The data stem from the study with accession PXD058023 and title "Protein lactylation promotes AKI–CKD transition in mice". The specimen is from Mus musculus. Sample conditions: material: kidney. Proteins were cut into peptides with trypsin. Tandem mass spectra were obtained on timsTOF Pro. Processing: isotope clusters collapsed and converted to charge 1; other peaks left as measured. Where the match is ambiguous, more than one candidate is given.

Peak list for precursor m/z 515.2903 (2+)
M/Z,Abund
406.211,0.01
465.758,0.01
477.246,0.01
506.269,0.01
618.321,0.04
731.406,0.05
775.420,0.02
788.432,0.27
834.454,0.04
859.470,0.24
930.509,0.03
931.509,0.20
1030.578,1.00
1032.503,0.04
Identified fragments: y3 +VC(cam)K = 406.21; y4 +A = 477.25; y6 +PK(hib) = 788.43; y7 +A = 859.47; y8 +A = 930.51; y8++ = 465.76
Proposed sequence: VAAPK(hib)AVC(cam)K
How sure: 85%
Modified residues: hydroxyisobutyrylation on K5 and carbamidomethylation on C8; Chemical formula: C45H80N12O13S; Calculated monoisotopic mass: 1028.5689 Da; Precursor mass error: -2.7 ppm; Explained intensity: 29%; Source protein: Acyl-CoA dehydrogenase family member 11 (Acad11, Q80XL6); Protein positions: 711-719